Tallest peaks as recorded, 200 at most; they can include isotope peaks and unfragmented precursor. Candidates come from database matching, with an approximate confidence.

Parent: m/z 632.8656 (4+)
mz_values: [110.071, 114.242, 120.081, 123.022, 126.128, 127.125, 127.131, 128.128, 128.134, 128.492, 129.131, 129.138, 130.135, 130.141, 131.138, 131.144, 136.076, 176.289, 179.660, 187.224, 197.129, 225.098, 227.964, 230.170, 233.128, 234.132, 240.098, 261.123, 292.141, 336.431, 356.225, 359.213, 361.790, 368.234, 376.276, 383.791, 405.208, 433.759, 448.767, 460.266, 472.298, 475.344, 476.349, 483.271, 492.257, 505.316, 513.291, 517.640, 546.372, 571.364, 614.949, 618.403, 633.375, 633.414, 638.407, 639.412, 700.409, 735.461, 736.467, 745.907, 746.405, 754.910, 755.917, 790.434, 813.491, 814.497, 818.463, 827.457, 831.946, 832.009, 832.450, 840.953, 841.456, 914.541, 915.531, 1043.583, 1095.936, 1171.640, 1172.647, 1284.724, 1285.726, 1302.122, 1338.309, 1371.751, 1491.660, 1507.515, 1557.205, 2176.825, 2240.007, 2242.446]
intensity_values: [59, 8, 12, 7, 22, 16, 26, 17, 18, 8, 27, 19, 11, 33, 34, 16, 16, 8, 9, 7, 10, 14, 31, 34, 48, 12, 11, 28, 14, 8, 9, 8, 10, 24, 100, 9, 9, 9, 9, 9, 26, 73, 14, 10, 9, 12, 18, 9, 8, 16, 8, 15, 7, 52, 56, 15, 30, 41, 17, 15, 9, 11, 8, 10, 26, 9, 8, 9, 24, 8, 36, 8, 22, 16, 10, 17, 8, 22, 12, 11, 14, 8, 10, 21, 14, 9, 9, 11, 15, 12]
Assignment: (tmt)-EIVELTEQISHATIPYVK(tmt), 99%
Mods: a TMT 6/10/11-plex tag on the N-terminus and a TMT 6/10/11-plex tag on K18
Precursor error: +1.2 ppm
Intensity explained: 69%
Cleavages seen: 17 of 17
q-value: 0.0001
Measured neutral mass: 2527.433 Da
Fragment matches: 110.07 Imm-H, 126.13 tag reporter, 127.13 tag reporter, 127.13 tag reporter, 128.13 tag reporter, 128.13 tag reporter, 129.13 tag reporter, 129.14 tag reporter, 130.14 tag reporter, 130.14 tag reporter, 131.14 tag reporter, 131.14 tag reporter, 136.08 Imm-Y, 225.10 int SH, 230.17 whole tag, 233.13 int PY-CO, 234.13 int PY-CO isotope, 261.12 int PY, 359.21 b1+, 368.23 y4++, 376.28 y1+, 472.30 b2+, 475.34 y2+, 476.35 y2+ isotope, 571.36 b3+, 638.41 y3+, 639.41 y3+ isotope, 700.41 b4+, 735.46 y4+, 736.47 y4+ isotope, 745.91 b11-H2O++, 746.41 b11-H2O++ isotope, 754.91 b11++, 790.43 b12++, 813.49 b5+, 814.50 b5+ isotope, 831.95 b13-H2O++, 832.45 b13-H2O++ isotope, 840.95 b13++, 914.54 b6+, 1043.58 b7+, 1171.64 b8+, 1172.65 b8+ isotope, 1284.72 b9+, 1285.73 b9+ isotope, 1371.75 b10+

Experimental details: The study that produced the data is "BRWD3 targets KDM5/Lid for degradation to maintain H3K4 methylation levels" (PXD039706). Organism(s): Drosophila melanogaster. Conditions of this sample: material: embryos; time: 18-24 h after egg laying; extract: anti-HA immunoprecipitation; mixed conditions: BRWD3-HA IP and Oregon-R control IP, 3 replicates each. Proteins were proteolysed with trypsin. For these measurements the instrument was Orbitrap Fusion and fragmentation was done by HCD.